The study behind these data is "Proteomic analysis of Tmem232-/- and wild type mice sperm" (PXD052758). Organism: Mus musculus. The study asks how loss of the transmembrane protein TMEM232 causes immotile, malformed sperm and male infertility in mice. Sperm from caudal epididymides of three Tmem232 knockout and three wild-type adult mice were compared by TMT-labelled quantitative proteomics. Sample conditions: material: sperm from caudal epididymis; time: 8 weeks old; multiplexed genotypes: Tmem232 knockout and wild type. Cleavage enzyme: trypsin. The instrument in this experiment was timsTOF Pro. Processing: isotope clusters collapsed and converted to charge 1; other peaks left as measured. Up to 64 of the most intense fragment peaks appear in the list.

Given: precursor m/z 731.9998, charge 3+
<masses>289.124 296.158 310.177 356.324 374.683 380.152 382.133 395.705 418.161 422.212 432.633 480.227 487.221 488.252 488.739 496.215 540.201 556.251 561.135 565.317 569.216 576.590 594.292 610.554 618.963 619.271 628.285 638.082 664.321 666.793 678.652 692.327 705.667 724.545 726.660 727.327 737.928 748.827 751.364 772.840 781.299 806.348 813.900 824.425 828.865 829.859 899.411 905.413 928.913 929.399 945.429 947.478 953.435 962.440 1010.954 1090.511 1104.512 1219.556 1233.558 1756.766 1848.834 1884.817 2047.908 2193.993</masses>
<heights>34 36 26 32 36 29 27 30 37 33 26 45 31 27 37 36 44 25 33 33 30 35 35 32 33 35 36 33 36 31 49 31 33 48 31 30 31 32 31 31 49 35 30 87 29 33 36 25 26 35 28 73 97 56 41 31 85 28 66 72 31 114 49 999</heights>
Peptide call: C(cam)KGC(cam)LKDIEEGDHNVEYK 90%
Formula: C91H144N26O33S2
Monoisotopic mass: 2192.9831 Da
Precursor mass error: -2.5 ppm
Bond coverage: 8 of 17
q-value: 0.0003
Protein's organism: Mus musculus
Neutral mass: 2192.978 Da
Annotated peaks: {"y2": 310.18, "y15": 1848.83, "y16++": 953.44, "b5": 619.27, "b9": 1104.51, "b10": 1233.56, "b14++": 828.87, "b16": 1884.82, "b17": 2047.91, "precursor": 2193.99}